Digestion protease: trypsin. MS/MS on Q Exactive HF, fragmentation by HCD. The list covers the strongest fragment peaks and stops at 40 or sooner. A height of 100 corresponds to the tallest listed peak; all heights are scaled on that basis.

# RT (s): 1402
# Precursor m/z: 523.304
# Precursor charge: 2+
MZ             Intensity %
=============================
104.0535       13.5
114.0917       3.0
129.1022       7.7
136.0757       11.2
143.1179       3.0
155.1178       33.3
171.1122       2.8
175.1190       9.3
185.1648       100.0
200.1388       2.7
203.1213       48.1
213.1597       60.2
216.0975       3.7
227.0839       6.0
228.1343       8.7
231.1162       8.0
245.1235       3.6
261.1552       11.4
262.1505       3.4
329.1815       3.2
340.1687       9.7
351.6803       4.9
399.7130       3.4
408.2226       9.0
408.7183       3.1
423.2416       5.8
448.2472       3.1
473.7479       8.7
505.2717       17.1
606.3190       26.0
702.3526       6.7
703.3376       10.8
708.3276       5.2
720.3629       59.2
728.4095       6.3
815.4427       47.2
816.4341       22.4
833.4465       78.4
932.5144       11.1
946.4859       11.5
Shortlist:
1. IVINTGSVSR (99%)
Mods: none
Calculated monoisotopic mass: 1044.5928 Da
Bond coverage: 8 of 9
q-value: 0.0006
Neutral mass: 1044.593 Da
Order not shown by the fragments: S7-V8
Fragment annotation: 175.1190 is y1, 262.1505 is y2, 448.2472 is y4, 505.2717 is y5, 606.3190 is y6, 720.3629 is y7, 833.4465 is y8, 932.5144 is y9, 213.1597 is b2, 245.1235 is y2-NH3, 702.3526 is y7-H2O, 703.3376 is y7-NH3, 351.6803 is y7-H2O 2+, 815.4427 is y8-H2O, 408.2226 is y8-H2O 2+, 185.1648 is a2, 200.1388 is int IN-CO, 216.0975 is int NT, 228.1343 is int IN, 329.1815 is int INT